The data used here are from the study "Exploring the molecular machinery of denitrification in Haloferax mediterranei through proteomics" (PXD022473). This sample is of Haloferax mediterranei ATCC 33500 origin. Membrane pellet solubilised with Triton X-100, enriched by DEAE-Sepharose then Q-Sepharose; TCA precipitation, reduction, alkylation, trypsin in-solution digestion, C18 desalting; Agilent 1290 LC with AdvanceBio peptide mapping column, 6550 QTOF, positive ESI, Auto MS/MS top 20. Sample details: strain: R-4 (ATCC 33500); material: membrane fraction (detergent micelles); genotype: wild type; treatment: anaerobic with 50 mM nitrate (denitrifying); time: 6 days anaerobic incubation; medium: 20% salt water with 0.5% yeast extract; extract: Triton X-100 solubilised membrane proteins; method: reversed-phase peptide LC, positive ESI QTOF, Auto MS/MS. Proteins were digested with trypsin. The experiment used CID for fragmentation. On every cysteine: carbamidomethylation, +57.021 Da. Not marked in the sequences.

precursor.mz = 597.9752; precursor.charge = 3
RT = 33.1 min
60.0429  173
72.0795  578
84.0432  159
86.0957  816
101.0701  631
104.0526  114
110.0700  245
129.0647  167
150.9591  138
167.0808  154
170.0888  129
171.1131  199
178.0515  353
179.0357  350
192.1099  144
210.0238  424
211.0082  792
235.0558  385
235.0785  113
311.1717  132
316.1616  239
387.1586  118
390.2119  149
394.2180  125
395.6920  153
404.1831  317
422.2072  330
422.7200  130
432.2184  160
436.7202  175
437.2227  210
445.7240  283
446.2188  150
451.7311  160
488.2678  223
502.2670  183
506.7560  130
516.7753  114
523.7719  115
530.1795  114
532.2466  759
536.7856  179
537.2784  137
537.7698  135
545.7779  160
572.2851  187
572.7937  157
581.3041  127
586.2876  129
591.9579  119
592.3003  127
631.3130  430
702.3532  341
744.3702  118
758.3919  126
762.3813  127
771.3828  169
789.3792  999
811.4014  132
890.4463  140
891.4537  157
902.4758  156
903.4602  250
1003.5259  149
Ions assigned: y3 at 404.1831, y4 at 532.2466, y5 at 631.3130, y5 2+ at 316.1616, y6 at 702.3532, y7 at 789.3792, y8 at 902.4758, y8 2+ at 451.7311, y15 2+ at 811.4014, b2 at 171.1131, b4 at 422.2072, b8 at 762.3813, b9 at 890.4463, b9 2+ at 445.7240, b10 at 1003.5259, b10 2+ at 502.2670, b11 2+ at 545.7779, b12 2+ at 581.3041, y3-NH3 at 387.1586, y7-H2O at 771.3828, y9-H2O 2+ at 506.7560, b8-H2O at 744.3702, b9-H2O 2+ at 436.7202, b9-NH3 2+ at 437.2227, b11-H2O 2+ at 536.7856, b11-NH3 2+ at 537.2784, b12-H2O 2+ at 572.2851, b12-NH3 2+ at 572.7937, a4 at 394.2180, parent-H2O 3+ at 591.9579, parent-NH3 3+ at 592.3003, S immonium at 60.0429, V immonium at 72.0795, Q-NH3 immonium at 84.0432, L/I immonium at 86.0957, Q immonium at 101.0701, H immonium at 110.0700, b9 isotope at 891.4537
Top hit: VANHPVGSQLSAVQNDR
Estimated confidence: almost certain, 99%
Modified residues: none
Formula: C74H122N26O26
Explained intensity: 65%
Bonds covered: 9 of 16
Order not fixed by the main ion series: V1-A2, N3-H4, P5-S8, N15-R17